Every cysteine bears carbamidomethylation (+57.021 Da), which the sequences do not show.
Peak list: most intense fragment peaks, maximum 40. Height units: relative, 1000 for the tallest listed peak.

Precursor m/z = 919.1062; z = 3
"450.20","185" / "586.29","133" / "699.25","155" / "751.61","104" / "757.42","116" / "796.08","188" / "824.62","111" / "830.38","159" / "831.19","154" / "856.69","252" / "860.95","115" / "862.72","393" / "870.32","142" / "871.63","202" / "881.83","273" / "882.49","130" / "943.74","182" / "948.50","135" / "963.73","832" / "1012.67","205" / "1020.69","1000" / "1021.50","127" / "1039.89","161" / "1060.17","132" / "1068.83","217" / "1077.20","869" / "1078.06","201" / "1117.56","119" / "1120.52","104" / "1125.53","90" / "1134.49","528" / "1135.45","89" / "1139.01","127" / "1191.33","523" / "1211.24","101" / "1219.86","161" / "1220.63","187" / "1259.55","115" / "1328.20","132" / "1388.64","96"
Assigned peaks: y4+ (450.20), y11+ (1259.55), y12+ (1388.64), y13++ (751.61), y17++ (1020.69), y18++ (1077.20), y19++ (1134.49), y20++ (1191.33), y21++ (1219.86), b15++ (871.63), b6-NH3+ (586.29), b7-NH3+ (699.25), y7+ or b8+ (830.38), y22+++ or b15-H2O++ (862.72), y15++ or y23+++ (881.83), y16++ or b17++ (963.73)
Proposed sequence: LGFGNNLNYNFLENMALENHGFAR
Confidence: 0.99
Monoisotopic mass: 2754.2973 Da
Intensity explained: 62%
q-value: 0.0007
Protein: Inter-alpha-trypsin inhibitor heavy chain H3 (ITIH3, Q06033)
Residues: 425-448
Neutral mass: 2754.297 Da
Termini: one end was not made by the enzyme

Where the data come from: Biological source: Homo sapiens. The sample: material: blood plasma, immunodepleted of 14 abundant proteins. The protein sample was treated with trypsin for digestion. Fragmentation by CID; spectra measured on LTQ Orbitrap Elite. MS2 resolution: low (0.5 m/z tolerance).